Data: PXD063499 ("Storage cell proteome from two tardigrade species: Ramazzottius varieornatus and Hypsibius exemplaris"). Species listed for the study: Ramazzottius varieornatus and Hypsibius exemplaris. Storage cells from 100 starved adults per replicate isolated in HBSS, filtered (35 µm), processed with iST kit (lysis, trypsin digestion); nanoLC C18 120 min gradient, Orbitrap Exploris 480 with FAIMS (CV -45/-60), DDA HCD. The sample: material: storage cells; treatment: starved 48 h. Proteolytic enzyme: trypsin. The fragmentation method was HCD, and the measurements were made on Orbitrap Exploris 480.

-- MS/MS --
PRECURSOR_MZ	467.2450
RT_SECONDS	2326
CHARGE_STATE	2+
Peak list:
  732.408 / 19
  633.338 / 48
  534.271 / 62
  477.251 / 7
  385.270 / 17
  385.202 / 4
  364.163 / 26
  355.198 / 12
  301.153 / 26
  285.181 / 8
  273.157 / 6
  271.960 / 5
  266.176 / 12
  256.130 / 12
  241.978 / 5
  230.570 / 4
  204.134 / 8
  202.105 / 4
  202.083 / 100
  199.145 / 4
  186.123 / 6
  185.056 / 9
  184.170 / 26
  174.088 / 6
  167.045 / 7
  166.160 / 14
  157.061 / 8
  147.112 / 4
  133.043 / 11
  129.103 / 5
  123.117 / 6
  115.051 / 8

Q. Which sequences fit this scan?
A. SNVVGLC(cam)GK, 0.99

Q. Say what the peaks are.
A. y(1) at 147.112; y(2) at 204.134; y(3) at 364.163; y(4) at 477.251; y(5) at 534.271; y(6) at 633.338; y(7) at 732.408; b(2) at 202.083; b(3) at 301.153; y(1)-H2O at 129.103; y(2)-H2O at 186.123; b(2)-NH3 at 185.056; a(2) at 174.088; a(3) at 273.157; int(VV) at 199.145; imm C(cam) at 133.043